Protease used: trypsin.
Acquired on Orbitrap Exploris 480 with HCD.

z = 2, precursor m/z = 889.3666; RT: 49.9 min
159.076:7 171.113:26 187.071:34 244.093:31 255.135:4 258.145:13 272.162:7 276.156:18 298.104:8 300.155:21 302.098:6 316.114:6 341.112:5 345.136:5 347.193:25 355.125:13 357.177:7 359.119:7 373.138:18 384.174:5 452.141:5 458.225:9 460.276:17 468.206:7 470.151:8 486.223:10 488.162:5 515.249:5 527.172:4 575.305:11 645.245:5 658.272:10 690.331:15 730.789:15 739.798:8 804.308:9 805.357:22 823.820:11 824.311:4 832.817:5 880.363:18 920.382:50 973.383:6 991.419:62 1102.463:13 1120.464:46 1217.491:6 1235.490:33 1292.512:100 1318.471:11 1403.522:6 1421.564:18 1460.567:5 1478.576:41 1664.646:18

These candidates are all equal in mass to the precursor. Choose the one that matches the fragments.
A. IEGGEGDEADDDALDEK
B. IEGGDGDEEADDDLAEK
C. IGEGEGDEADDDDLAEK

IGEGEGDEADDDDLAEK, option C. Ion types: b and y; matched: 19 for A, 15 for B and 24 for C.

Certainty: 0.99
Peak assignments:
159.076,GE-CO internal
171.113,b2
187.071,GE internal
244.093,GEG internal
258.145,y2-H2O
272.162,a3
276.156,y2
298.104,EGE-H2O internal
300.155,b3
302.098,EGD internal
316.114,EGE internal
347.193,y3
357.177,b4
359.119,GEGD internal
373.138,GEGE internal
458.225,a5
460.276,y4
468.206,b5-H2O
486.223,b5
575.305,y5
658.272,b7
690.331,y6
730.789,y14-H2O++
739.798,y14++
804.308,y15++
805.357,y7
823.820,y16-H2O++
824.311,y16-NH3++
832.817,y16++
880.363,precursor-H2O++
920.382,y8
973.383,b10
991.419,y9
1102.463,y10-H2O
1120.464,y10
1217.491,y11-H2O
1235.490,y11
1292.512,y12
1318.471,b13
1403.522,y13-H2O
1421.564,y13
1460.567,y14-H2O
1478.576,y14
1664.646,y16